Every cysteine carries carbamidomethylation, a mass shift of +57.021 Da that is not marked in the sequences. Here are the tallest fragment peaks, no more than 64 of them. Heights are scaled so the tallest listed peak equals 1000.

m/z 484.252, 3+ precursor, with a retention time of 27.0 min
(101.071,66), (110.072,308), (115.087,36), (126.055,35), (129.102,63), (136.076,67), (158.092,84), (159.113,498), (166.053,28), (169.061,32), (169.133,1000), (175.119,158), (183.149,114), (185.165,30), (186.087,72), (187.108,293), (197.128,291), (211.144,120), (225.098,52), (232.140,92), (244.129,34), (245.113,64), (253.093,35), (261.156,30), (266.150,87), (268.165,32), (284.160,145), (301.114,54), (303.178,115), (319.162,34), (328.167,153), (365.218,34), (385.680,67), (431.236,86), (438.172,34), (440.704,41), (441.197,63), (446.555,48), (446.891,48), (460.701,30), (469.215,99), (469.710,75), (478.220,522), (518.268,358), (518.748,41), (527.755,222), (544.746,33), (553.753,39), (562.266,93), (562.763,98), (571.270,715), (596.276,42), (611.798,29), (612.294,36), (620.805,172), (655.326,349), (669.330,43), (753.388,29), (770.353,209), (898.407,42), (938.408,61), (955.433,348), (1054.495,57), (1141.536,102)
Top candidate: IPVSVGQDHSQAGR (confident, 99%)
Modified residues: none
Molecular formula: C60H99N21O21
Share of listed intensity explained: 93%
Backbone bonds with an ion: 13 of 13
Observed mass: 1449.734 Da
Stretches of unproven order: none
Ions assigned: 175.12 y1 | 232.14 y2 | 303.18 y3 | 431.24 y4 | 518.27 y5 | 655.33 y6 | 328.17 y6^2 | 770.35 y7 | 385.68 y7^2 | 898.41 y8 | 955.43 y9 | 478.22 y9^2 | 1054.50 y10 | 527.76 y10^2 | 1141.54 y11 | 571.27 y11^2 | 620.81 y12^2 | 669.33 y13^2 | 446.56 y13^3 | 211.14 b2 | 158.09 y1-NH3 | 319.16 y6-H2O^2 | 440.70 y8-H2O^2 | 441.20 y8-NH3^2 | 938.41 y9-NH3 | 469.22 y9-H2O^2 | 469.71 y9-NH3^2 | 518.75 y10-H2O^2 | 562.27 y11-H2O^2 | 611.80 y12-H2O^2 | 612.29 y12-NH3^2 | 183.15 a2 | 159.11 int(VS-CO) | 169.13 int(PV-CO) | 186.09 int(GQ) | 187.11 int(VS) | 197.13 int(PV) | 225.10 int(HS) | 244.13 int(SVG) | 253.09 int(DH) | 266.15 int(PVS-H2O) | 284.16 int(PVS) | 301.11 int(GQD) | 438.17 int(GQDH) | 101.07 immonium Q | 110.07 immonium H | 446.89 y13^3 iso1 | 562.76 y11-H2O^2 iso1

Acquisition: Derived from Synechococcus elongatus PCC 7942 = FACHB-805. Experimental condition: strain: PCC 7942; material: isolated thylakoid membranes; genotype: wild type; medium: BG11; treatment: growth light (40 µmol photons m-2 s-1); time: 14 days. Protein cleavage by trypsin. Acquisition instrument: Q Exactive.